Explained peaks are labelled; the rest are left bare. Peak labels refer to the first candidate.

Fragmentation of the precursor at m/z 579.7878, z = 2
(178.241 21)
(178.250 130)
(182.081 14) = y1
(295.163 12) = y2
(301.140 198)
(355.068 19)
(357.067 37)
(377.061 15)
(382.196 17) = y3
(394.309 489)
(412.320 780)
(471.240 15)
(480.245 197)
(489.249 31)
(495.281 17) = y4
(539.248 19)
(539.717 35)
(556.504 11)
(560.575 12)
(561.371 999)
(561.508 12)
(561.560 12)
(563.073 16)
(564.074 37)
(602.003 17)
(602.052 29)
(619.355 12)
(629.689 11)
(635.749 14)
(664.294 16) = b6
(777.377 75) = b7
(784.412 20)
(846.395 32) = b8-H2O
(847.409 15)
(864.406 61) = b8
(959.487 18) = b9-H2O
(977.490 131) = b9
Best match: QVDSSFLSLY - fairly high
Modifications: none
Chemical formula: C53H79N11O18
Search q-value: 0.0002
Protein match: Armadillo repeat-containing protein 10 (ARMC10, Q8N2F6)
Organism: Homo sapiens
Order not shown by the fragments: Q1-F6

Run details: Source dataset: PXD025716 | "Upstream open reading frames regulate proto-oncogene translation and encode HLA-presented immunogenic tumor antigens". The sample material stems from Homo sapiens. Recorded for this sample: material: CD34-enriched hematopoietic progenitor cells from mobilized blood; clinical group: benign (no hematological malignancy); extract: HLA class I peptides (W6/32 immunoaffinity); method: nano-LC-MS/MS, Orbitrap Fusion Lumos, CID, positive. No protease digestion was performed before the peptides were measured. The method of fragmentation was CID.